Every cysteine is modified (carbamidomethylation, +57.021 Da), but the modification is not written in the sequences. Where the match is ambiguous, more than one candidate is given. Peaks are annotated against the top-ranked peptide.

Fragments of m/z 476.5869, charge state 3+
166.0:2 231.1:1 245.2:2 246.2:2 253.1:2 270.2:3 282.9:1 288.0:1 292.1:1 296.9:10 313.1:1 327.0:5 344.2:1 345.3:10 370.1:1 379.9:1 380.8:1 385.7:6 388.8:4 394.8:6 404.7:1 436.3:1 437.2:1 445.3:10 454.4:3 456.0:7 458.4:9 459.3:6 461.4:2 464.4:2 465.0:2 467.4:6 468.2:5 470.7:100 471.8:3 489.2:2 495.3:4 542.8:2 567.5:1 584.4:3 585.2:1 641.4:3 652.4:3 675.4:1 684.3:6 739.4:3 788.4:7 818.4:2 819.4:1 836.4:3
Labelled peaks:
m/z 652.4: y4+
m/z 739.4: y5+ +S
m/z 836.4: y6+ +P
m/z 495.3: b5+
m/z 296.9: b6++ +P
m/z 345.3: b7++ +P
m/z 388.8: b8++ +S
m/z 458.4: y7-H2O++
m/z 461.4: b9-H2O++
First choice: TPKPAPPSYQRW 99%
Modifications: none
Formula: C67H98N18O17
Error: +2.2 ppm
Matched intensity: 18%
Protein match: Sushi domain-containing protein 2 (SUSD2, Q9UGT4)
Observed mass: 1426.739 Da
Order not fixed by the main ion series: T1-A5, Y9-W12

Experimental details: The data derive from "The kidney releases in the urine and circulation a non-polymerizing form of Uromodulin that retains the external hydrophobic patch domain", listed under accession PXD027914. Source species: Homo sapiens. Conditions of this sample: method: Orbitrap Fusion Lumos, chymotrypsin digest, CID. Protein cleavage by chymotrypsin. The spectra were recorded with CID fragmentation. Low-resolution MS/MS; allow 0.5 m/z on fragment masses.